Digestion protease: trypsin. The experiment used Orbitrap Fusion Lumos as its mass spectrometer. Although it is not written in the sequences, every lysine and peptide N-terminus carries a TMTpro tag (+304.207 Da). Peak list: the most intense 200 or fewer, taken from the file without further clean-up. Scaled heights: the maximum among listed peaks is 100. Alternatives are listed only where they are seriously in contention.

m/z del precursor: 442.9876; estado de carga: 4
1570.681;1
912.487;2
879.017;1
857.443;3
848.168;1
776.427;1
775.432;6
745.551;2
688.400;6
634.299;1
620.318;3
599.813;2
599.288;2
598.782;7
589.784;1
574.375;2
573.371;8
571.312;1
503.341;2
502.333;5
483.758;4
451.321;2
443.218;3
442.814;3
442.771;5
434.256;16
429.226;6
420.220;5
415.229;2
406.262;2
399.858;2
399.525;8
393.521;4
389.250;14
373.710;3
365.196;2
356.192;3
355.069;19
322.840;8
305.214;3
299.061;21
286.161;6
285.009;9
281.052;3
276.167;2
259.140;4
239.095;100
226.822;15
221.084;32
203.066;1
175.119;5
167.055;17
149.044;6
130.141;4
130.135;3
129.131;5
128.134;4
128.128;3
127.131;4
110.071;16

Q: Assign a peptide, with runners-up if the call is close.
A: EHGTQHSDAILTR
Est. probability: 99%

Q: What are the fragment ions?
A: 175.119 -> y1 +R, 276.167 -> y2 +T, 389.250 -> y3 +L, 502.333 -> y4 +I, 573.371 -> y5 +A, 688.400 -> y6 +D, 775.432 -> y7 +S, 912.487 -> y8 +H, 599.813 -> y11^2 +GTQ, 434.256 -> b1 +E, 571.312 -> b2 +H, 286.161 -> b2^2, 365.196 -> b4^2 +GT, 857.443 -> b5 +Q, 429.226 -> b5^2, 598.782 -> b8^2 +HSD, 399.525 -> b8^3, 634.299 -> b9^2 +A, 259.140 -> y2-17, 356.192 -> b4-18^2, 420.220 -> b5-18^2, 589.784 -> b8-18^2, 406.262 -> a1, 110.071 -> immonium H, 305.214 -> whole tag, 127.131 -> reporter ion, 128.128 -> reporter ion, 128.134 -> reporter ion, 129.131 -> reporter ion, 130.135 -> reporter ion, 130.141 -> reporter ion, 399.858 -> b8^3 iso1, 503.341 -> y4 iso1, 574.375 -> y5 iso1, 599.288 -> b8^2 iso1

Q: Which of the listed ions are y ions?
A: y1, y2, y3, y4, y5, y6, y7, y8 and y11.

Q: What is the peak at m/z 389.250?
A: Peak at m/z 389.250, assigned y3: the last 3 residues (LTR), charge 1+.

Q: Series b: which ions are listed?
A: b1, b2, b4, b5, b8 and b9.

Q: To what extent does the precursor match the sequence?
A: The deviation from the calculated m/z of 442.9870 is +1.4 ppm.